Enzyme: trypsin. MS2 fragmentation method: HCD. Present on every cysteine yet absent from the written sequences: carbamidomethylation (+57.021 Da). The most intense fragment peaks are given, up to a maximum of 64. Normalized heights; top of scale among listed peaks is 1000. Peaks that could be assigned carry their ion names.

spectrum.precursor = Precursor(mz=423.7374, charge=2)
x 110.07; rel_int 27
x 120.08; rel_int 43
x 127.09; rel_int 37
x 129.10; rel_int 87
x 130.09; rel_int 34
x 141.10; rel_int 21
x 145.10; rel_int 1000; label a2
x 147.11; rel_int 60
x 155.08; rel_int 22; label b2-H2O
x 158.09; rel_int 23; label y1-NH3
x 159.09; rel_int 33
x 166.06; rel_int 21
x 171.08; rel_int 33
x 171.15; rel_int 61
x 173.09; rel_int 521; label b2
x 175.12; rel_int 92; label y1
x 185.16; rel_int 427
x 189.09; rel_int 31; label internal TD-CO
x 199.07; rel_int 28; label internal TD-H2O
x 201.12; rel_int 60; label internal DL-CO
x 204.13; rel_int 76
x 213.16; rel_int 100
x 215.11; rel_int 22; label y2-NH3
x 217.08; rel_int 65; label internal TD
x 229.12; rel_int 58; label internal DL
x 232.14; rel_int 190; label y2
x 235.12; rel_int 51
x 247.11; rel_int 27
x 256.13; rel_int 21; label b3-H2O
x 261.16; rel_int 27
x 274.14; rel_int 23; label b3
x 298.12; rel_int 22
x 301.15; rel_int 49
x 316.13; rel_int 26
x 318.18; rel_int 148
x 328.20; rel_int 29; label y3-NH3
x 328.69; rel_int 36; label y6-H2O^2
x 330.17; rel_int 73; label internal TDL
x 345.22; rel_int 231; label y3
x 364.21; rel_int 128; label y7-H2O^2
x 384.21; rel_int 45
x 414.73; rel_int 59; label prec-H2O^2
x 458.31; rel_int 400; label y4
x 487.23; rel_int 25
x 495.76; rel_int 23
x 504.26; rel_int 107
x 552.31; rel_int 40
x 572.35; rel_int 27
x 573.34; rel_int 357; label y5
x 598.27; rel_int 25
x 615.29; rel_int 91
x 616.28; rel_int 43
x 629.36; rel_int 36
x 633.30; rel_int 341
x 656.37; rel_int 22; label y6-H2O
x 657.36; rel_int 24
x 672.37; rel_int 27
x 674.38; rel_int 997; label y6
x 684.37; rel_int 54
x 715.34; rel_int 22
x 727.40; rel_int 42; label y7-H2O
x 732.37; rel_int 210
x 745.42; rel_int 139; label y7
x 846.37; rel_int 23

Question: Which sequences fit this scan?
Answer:
1. TATDLIGR	99%
Looks chimeric with: IVEWNGK/2 at m/z 423.23, with y1 147.11, y2 204.13, b2 213.16, y3 318.18, y4 504.26, y5 633.30, y6 732.37